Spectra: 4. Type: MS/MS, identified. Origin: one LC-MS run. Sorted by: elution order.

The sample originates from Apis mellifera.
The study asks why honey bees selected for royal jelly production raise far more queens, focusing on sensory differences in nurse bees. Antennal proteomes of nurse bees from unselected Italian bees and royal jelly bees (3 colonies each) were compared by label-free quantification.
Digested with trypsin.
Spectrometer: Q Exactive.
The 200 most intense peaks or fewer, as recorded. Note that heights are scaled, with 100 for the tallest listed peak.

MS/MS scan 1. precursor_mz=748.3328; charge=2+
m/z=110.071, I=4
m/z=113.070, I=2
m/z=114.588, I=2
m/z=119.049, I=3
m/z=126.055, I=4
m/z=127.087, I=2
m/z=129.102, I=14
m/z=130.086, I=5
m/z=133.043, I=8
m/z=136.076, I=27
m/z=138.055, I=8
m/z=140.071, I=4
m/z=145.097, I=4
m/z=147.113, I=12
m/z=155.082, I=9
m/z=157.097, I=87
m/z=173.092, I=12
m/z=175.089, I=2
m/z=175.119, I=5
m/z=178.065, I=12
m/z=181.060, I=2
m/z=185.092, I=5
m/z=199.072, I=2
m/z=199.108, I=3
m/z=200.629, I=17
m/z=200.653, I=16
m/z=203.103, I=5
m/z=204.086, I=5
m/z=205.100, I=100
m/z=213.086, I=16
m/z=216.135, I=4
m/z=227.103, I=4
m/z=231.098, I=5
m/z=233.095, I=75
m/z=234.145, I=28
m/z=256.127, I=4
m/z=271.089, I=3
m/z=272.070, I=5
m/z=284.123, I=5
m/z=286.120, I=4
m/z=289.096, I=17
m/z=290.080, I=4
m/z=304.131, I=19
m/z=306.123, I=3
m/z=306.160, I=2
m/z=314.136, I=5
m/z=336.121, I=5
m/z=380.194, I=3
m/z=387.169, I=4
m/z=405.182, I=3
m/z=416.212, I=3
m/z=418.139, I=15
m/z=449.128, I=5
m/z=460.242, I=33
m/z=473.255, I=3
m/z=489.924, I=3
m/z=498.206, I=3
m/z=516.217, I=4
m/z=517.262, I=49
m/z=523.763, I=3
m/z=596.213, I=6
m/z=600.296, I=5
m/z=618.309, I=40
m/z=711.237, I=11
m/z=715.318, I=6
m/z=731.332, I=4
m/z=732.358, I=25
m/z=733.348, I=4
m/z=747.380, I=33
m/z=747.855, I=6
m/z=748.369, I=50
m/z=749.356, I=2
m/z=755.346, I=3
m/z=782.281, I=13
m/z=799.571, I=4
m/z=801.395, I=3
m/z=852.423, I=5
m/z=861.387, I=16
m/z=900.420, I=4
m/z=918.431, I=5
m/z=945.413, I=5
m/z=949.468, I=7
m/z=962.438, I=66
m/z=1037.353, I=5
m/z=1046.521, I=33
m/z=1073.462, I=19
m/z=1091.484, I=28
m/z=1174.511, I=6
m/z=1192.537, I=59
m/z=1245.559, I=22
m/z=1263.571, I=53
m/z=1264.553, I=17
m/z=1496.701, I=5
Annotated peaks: y1 +K at 147.11 | y2 +S at 234.15 | y4 +PE at 460.24 | y5 +G at 517.26 | y6 +T at 618.31 | y7 +N at 732.36 | y8 +E at 861.39 | y9 +T at 962.44 | y10 +E at 1091.48 | y11 +T at 1192.54 | y12 +A at 1263.57 | b2 +TM at 233.10 | b3 +A at 304.13 | b4 +T at 405.18 | y1-H2O at 129.10 | y1-NH3 at 130.09 | y2-H2O at 216.14 | y6-H2O at 600.30 | y7-NH3 at 715.32 | y9-NH3 at 945.41 | y10-H2O at 1073.46 | y11-H2O at 1174.51 | y12-H2O at 1245.56 | b3-H2O at 286.12 | b4-H2O at 387.17 | b5-H2O at 516.22 | a2 at 205.10 | GP-CO internal at 127.09 | AT-CO internal at 145.10 | GP internal at 155.08 | AT internal at 173.09 | PE-CO internal at 199.11 | TE-CO internal at 203.10 | TE-H2O internal at 213.09 | PE internal at 227.10 | TE internal at 231.10 | TGP internal at 256.13 | GPE internal at 284.12 | PES internal at 314.14
Leading candidate: TMATETENTGPESK, almost certain

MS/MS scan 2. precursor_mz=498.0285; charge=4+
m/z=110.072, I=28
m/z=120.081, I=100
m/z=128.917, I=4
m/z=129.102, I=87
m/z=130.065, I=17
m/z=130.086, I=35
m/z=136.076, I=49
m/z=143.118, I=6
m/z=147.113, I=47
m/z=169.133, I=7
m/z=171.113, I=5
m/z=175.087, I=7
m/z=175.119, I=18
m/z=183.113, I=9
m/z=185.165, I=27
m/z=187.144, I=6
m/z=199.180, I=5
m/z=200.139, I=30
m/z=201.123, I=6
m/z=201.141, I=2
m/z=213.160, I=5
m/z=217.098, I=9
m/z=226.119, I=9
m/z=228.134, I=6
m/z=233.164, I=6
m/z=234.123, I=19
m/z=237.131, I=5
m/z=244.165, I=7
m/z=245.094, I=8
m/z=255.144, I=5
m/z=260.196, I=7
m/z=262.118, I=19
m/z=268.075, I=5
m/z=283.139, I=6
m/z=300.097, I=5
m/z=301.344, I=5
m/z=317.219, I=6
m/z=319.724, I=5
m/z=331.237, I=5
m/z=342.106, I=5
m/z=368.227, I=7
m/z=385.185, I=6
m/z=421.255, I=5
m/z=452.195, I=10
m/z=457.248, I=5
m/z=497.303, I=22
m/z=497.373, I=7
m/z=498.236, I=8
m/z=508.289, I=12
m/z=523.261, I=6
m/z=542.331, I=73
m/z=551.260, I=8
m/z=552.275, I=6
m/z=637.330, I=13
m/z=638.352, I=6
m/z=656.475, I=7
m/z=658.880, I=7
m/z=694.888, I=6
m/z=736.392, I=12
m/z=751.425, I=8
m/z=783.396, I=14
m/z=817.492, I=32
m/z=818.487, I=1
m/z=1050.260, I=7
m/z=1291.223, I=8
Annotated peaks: y1 +K at 147.11 | y2 +I at 260.20 | y3 +G at 317.22 | y5 +PQ at 542.33 | y7 +FK at 817.49 | b2 +NF at 262.12 | y1-H2O at 129.10 | y1-NH3 at 130.09 | b2-NH3 at 245.09 | a2 at 234.12 | PQG internal at 283.14 | imm F at 120.08
Leading candidate: NFNILDKNNVFKPQGIK, highly likely

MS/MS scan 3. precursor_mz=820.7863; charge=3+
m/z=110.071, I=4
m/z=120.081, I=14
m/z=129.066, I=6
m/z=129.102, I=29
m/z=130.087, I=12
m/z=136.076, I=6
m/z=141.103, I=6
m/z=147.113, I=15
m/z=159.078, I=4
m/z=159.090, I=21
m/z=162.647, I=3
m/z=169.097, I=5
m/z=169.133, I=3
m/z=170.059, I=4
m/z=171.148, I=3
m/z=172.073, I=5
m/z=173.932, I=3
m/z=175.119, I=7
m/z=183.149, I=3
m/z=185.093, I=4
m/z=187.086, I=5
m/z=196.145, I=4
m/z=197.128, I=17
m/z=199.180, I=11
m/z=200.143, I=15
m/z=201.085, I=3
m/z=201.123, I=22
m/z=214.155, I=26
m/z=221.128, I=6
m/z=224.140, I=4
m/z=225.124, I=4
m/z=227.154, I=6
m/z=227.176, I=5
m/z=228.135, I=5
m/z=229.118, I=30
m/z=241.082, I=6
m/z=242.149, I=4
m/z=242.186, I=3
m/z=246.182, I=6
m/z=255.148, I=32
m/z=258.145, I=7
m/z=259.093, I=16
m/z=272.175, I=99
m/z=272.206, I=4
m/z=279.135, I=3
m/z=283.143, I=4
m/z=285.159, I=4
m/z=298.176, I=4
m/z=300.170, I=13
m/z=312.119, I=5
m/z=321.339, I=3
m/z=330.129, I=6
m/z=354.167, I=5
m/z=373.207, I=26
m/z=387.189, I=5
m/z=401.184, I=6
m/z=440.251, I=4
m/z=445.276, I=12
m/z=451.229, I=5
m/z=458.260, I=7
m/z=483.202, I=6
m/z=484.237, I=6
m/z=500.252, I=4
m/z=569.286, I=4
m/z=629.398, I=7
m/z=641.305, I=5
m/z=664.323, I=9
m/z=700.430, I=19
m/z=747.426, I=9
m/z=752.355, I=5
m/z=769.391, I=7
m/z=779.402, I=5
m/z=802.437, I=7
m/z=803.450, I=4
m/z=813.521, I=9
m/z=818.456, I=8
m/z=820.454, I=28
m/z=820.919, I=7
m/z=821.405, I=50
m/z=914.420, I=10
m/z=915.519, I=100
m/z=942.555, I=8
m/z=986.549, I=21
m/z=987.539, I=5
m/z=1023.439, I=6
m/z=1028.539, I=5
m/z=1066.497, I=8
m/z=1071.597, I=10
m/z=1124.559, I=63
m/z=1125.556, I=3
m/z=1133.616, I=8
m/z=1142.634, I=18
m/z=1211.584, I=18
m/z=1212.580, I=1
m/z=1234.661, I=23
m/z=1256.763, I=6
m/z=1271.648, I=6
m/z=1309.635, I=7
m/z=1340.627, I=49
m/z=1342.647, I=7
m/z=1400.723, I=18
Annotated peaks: y1 +K at 147.11 | y2 +V at 246.18 | y7 at 747.43 | y8 +A at 818.46 | y9 +P at 915.52 | y9^2+ at 458.26 | y10 +A at 986.55 | y11 +F at 1133.62 | y12 +T at 1234.66 | b2 +VE at 229.12 | b4 +TG at 387.19 | b10 at 1028.54 | y1-H2O at 129.10 | y1-NH3 at 130.09 | a2 at 201.12 | AGL internal at 242.15 | TGV internal at 258.15 | GLTT internal at 373.21 | PGM[Oxidation]V internal at 401.18 | PAGLT internal at 440.25 | PGM[Oxidation]VV internal at 500.25 | imm F at 120.08
Leading candidate: VETGVLKPGM[Oxidation]VVTFAPAGLTTEVK, highly likely

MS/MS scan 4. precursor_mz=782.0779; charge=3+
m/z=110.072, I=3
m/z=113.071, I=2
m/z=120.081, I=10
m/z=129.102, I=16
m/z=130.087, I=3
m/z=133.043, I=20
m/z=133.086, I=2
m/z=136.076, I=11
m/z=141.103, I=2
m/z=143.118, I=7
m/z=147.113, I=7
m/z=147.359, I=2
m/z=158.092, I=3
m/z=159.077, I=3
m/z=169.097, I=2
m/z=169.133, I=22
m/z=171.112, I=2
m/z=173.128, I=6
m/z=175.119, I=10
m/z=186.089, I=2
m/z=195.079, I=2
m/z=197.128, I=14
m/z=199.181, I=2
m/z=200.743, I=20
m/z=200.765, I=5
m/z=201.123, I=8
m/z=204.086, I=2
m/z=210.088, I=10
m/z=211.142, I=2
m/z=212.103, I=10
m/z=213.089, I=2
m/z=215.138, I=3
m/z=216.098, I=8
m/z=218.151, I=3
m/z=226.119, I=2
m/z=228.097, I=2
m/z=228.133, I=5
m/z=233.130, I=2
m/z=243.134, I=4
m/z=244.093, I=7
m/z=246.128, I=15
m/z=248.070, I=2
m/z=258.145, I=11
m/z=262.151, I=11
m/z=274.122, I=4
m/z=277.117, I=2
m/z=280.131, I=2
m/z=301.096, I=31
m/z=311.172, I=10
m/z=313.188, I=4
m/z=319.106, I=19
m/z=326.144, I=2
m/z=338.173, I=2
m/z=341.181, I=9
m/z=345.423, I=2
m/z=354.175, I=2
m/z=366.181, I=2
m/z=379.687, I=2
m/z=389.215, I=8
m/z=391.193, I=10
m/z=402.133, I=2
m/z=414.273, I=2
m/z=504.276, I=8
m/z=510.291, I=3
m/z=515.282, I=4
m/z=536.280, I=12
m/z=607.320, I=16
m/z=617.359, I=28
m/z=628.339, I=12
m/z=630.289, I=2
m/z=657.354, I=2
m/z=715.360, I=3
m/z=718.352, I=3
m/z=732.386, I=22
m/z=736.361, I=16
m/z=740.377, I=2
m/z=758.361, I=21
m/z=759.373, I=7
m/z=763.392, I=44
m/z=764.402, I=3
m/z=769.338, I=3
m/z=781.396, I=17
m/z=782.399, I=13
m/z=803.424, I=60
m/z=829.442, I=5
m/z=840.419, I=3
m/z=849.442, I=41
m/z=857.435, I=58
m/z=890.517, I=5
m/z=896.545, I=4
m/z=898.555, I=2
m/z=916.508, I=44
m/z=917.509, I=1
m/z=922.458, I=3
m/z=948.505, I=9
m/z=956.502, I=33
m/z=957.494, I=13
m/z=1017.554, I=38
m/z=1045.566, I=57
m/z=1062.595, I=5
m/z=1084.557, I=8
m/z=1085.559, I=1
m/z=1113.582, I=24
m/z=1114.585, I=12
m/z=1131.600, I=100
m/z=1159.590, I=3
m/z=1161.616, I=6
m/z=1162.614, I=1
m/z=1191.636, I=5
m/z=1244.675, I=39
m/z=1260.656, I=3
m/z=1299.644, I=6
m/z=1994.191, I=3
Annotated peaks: y1 +K at 147.11 | y2 +A at 218.15 | y4 +GN at 389.22 | y5 +F at 536.28 | y6 +A at 607.32 | y7 +E at 736.36 | y8 +L at 849.44 | y9 +V at 948.51 | y10 +P at 1045.57 | y11 +N at 1159.59 | y12 +T at 1260.66 | b5 at 515.28 | b5^2+ at 258.15 | b7 +DQ at 758.36 | b7^2+ at 379.69 | b8 +V at 857.44 | b9 +V at 956.50 | b10 +Q at 1084.56 | b12 +TN at 1299.64 | y1-H2O at 129.10 | y1-NH3 at 130.09 | y2-NH3 at 201.12 | y7-H2O at 718.35 | b2-NH3 at 169.10 | b8-NH3 at 840.42 | a8 at 829.44 | NPV internal at 311.17 | PVLEA internal at 510.29 | imm F at 120.08 | b10 isotope at 1085.56
Leading candidate: KGSLEDQVVQTNPVLEAFGNAK, almost certain